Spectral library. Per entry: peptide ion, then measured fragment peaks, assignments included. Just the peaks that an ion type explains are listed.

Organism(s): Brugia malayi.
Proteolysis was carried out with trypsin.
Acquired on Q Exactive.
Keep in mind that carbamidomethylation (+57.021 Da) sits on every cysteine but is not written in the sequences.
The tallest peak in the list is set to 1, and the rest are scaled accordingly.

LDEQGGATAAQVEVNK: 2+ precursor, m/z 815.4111
101.072/0.347 (Q immonium), 129.066/0.532 (internal GA), 129.102/0.594 (y1-H2O), 147.113/0.407 (y1),
229.119/0.822 (b2), 261.156/1.000 (y2), 358.161/0.420 (b3), 486.219/0.314 (b4),
489.264/0.519 (y4), 588.336/0.534 (y5), 636.834/0.520 (y13++), 716.398/0.346 (y6),
787.429/0.808 (y7), 806.898/0.451 (precursor-NH3++), 959.514/0.764 (y9), 1030.556/0.446 (y10),
1144.594/0.917 (y12)
Estimated confidence: confident, 99%